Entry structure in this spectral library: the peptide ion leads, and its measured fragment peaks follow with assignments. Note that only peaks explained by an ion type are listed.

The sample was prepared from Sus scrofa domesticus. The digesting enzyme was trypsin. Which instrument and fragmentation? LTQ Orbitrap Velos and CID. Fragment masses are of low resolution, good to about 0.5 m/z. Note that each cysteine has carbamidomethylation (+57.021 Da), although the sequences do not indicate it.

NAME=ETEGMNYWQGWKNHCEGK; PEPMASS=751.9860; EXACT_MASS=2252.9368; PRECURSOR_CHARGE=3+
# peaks
399.1 <74> "b4-H2O"
530.0 <19> "y8(2+)"
558.3 <33> "y9(2+)"
632.4 <14> "y15(3+)"
691.9 <14> "b11(2+)"
709.2 <10> "y17(3+)"
715.3 <69> "y11(2+)"
797.0 <50> "y12(2+)"
807.3 <31> "b7-H2O"
808.2 <11> "b7-H2O+i"
853.8 <91> "y13(2+)"
872.5 <9> "y7 or b14-H2O(2+)"
919.5 <18> "y14(2+)"
948.0 <100> "y15(2+)"
1012.7 <72> "y16(2+)"
Match confidence: very strong

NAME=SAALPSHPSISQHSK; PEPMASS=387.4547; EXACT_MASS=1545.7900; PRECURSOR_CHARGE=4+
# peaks
131.1 <28> "a2"
159.1 <32> "b2"
230.2 <9> "b3"
234.2 <4> "y2"
343.3 <7> "b4"
402.6 <42> "y11(3+)"
442.2 <12> "y8(2+)"
463.7 <13> "y13(3+)"
586.6 <5> "y5"
603.0 <100> "y11(2+)"
Match confidence: very strong